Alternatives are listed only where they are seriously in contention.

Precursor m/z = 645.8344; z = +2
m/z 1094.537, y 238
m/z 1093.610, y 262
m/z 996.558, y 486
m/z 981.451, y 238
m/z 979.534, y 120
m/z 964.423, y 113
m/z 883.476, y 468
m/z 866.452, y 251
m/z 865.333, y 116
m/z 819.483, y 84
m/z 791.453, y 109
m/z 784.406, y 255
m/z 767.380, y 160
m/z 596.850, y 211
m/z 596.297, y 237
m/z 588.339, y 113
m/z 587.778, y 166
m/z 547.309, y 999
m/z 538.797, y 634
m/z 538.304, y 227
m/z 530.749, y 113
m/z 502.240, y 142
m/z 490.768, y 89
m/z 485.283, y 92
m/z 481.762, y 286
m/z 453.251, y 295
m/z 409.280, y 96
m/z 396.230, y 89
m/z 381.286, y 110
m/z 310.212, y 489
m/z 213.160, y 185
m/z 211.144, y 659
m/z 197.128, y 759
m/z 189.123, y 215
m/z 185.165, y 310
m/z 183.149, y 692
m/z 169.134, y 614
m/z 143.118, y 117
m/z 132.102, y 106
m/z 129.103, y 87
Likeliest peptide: VPLVQRGS[+79.9663]ANGL - very high, 99%
Mods: phosphorylation on S8
Precursor mass error: +3.8 ppm
Backbone bonds with an ion: 6 of 11
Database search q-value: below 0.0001
Measured neutral mass: 1289.654 Da
Residues the ladder does not order: Q5-N10
Fragment matches: y1+ (132.102) | a2+ (169.134) | internal PL-CO (183.149) | internal LV-CO (185.165) | y2+ (189.123) | b2+ (197.128) | internal PL (211.144) | internal LV (213.160) | b3+ (310.212) | a4+ (381.286) | b4+ (409.280) | y11-H3PO4++ (547.309) | y11++ (596.297) | y8-H3PO4+ (784.406) | b8-H3PO4+ (819.483) | y9-H3PO4+ (883.476) | y9-NH3+ (964.423) | y9+ (981.451) | y10-H3PO4+ (996.558) | y11-H3PO4+ (1093.610) | y10+ (1094.537)

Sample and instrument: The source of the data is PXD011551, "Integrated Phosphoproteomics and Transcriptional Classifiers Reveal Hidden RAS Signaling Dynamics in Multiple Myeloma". The sample analysed here came from Homo sapiens. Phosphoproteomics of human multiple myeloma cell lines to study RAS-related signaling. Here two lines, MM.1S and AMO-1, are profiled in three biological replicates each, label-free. Sample conditions: health: multiple myeloma; strain: MM.1S; extract: phosphopeptide enrichment (Fe3+-IMAC). Proteins were cut into peptides with trypsin. Spectra were recorded on Q Exactive Plus using HCD fragmentation.